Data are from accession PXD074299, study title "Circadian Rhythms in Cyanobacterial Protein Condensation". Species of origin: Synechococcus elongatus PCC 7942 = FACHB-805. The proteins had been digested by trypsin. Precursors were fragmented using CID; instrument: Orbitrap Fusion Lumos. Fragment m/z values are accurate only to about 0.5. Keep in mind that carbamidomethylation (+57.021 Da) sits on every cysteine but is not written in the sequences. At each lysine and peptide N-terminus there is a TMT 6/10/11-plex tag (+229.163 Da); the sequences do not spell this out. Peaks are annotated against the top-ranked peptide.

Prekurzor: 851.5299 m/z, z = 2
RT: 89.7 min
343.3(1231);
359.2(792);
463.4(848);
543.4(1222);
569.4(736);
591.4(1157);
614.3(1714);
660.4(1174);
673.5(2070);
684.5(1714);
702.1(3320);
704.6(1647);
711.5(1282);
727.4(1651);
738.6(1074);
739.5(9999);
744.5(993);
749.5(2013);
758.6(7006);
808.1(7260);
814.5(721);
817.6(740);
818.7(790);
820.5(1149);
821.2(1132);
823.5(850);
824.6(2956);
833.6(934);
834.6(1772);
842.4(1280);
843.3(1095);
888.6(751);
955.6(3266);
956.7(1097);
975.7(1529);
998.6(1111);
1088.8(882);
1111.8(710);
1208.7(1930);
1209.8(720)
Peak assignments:
y2 +SK: 463.4
y3 +Q: 591.4
y4 +I: 704.6
y5 +L: 817.6
y6 +A: 888.6
y7 +S: 975.7
y8 +L: 1088.8
b1 +E: 359.2
b3 +IA: 543.4
b4 +A: 614.3
b5 +L: 727.4
b6 +S: 814.5
b8 +AL: 998.6
b9 +I: 1111.8
precursor-H2O^2+: 842.4
Putative IDs:
1. EIAALSALIQSK (confidence 0.99)
Mods: only the fixed ones | Calculated monoisotopic mass: 1701.0442 Da | Precursor mass error: +0.6 ppm | Share of listed intensity explained: 23% | Residues whose order the peaks leave open: I2-A3, S11-K12